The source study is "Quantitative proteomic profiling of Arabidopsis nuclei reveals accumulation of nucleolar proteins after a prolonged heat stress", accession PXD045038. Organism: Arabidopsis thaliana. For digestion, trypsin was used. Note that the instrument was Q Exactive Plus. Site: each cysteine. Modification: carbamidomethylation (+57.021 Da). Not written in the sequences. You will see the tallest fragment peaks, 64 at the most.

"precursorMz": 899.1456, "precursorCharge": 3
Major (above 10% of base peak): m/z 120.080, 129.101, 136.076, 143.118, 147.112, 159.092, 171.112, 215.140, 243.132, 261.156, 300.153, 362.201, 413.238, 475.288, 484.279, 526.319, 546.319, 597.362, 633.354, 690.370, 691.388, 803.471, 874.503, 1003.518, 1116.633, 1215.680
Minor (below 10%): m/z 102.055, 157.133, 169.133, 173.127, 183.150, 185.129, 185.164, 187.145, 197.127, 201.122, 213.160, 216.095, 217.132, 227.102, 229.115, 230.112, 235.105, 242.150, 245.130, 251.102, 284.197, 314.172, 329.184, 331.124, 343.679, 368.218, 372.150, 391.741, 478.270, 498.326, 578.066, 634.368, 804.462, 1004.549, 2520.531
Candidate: GIELIASENFTSFAVIEALGSALTNK 0.99
Calculated mass: 2694.4116 Da
Explained intensity: 77%
Bonds covered: 16 of 25
Neutral mass: 2694.415 Da
Stretches of unproven order: G1-I2, S7-A14, I16-E17
Fragment ions: 102.055 [Imm-E] | 120.080 [Imm-F] | 129.101 [y1-H2O] | 143.118 [a2] | 147.112 [y1] | 157.133 [internal IA-CO] | 171.112 [b2] | 185.129 [internal IA] | 185.164 [internal VI-CO] | 187.145 [internal LT-CO] | 197.127 [internal LT-H2O] | 213.160 [internal VI] | 215.140 [internal LT] | 216.095 [internal TN] | 235.105 [internal SF] | 242.150 [internal ALG] | 243.132 [internal IE] | 261.156 [y2] | 284.197 [internal AVI] | 300.153 [b3] | 314.172 [internal IEA] | 331.124 [internal SEN] | 362.201 [y3] | 413.238 [b4] | 475.288 [y4] | 498.326 [a5] | 526.319 [b5] | 546.319 [y5] | 597.362 [b6] | 633.354 [y6] | 690.370 [y7] | 803.471 [y8] | 874.503 [y9] | 1116.633 [y11] | 1215.680 [y12]